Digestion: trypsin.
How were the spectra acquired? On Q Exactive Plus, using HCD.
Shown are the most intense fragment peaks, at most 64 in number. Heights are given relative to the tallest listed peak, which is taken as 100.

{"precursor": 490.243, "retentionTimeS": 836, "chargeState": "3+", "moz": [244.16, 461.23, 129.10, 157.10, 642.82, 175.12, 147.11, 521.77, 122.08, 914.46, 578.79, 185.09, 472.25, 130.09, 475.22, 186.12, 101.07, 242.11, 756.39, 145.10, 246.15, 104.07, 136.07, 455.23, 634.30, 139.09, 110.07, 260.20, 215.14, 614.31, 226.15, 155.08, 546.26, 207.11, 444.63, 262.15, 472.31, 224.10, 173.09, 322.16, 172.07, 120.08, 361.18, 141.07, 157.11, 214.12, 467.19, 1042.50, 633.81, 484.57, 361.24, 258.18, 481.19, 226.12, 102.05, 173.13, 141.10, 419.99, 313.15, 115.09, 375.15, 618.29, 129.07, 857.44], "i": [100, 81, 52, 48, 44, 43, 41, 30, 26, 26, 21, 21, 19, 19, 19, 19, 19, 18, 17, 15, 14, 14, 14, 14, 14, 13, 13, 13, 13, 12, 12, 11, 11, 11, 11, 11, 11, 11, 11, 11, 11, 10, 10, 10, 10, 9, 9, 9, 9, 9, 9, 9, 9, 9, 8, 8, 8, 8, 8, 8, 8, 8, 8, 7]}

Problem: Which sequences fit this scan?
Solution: SPGANGAGTPRPGSDK
Reliability: 99%
Runners-up: -

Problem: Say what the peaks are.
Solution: y1 = 147.11; y7 = 756.39; y8 = 857.44; y9 = 914.46; y11²⁺ = 521.77; y12²⁺ = 578.79; y13²⁺ = 614.31; y14²⁺ = 642.82; y15³⁺ = 461.23; b2 = 185.09; b3 = 242.11; b4 = 313.15; y1-H2O = 129.10; y1-NH3 = 130.09; y14-H2O²⁺ = 633.81; y14-NH3²⁺ = 634.30; b3-H2O = 224.10; b6-NH3 = 467.19; b11-NH3²⁺ = 475.22; a2 = 157.10; a3 = 214.12; prec-NH3³⁺ = 484.57; internal PGA = 226.12